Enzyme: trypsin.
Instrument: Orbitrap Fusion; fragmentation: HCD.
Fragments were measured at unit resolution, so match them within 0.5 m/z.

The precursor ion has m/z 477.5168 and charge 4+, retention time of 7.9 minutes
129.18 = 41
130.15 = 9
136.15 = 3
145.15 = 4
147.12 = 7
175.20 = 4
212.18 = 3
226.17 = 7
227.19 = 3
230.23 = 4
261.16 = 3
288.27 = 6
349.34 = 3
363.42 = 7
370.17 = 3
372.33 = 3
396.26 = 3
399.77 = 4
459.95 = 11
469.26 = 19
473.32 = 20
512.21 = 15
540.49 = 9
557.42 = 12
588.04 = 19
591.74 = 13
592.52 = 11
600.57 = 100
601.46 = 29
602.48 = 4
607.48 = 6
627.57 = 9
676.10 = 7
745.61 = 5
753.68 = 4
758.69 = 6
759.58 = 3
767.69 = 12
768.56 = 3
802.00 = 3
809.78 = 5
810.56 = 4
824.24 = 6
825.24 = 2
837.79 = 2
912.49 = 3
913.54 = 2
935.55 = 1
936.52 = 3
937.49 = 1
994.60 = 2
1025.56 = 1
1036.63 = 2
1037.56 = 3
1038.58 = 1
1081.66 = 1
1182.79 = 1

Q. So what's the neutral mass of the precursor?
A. It comes to 1906.038 Da, via (m/z − 1.00728) × 4.

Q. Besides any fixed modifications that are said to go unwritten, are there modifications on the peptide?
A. No, there is none to report.

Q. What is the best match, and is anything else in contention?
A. SGQRKPATSYVRTTINK, confident, 99%

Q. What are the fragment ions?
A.
  129.18 y1-H2O
  136.15 imm. Y
  145.15 b2
  147.12 y1
  261.16 y2
  363.42 b7++
  473.32 parent-H2O++++
  512.21 b14+++
  557.42 b5
  588.04 b16+++ or b11++
  591.74 y10++
  607.48 y16+++
  627.57 y11++
  676.10 y12++
  767.69 b14++
  824.24 b15++
  994.60 y8
  1081.66 y9
  1182.79 y10

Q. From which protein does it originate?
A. Large ribosomal subunit protein eL28 (RPL28, P46779), residues 68 to 84.

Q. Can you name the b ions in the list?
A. b2, b5, b7, b14 and b15.

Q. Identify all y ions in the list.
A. y1, y2, y8, y9, y10, y11, y12 and y16.

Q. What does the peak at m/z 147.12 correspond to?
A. It is y1 at m/z 147.12: the last residue (K), charge 1+.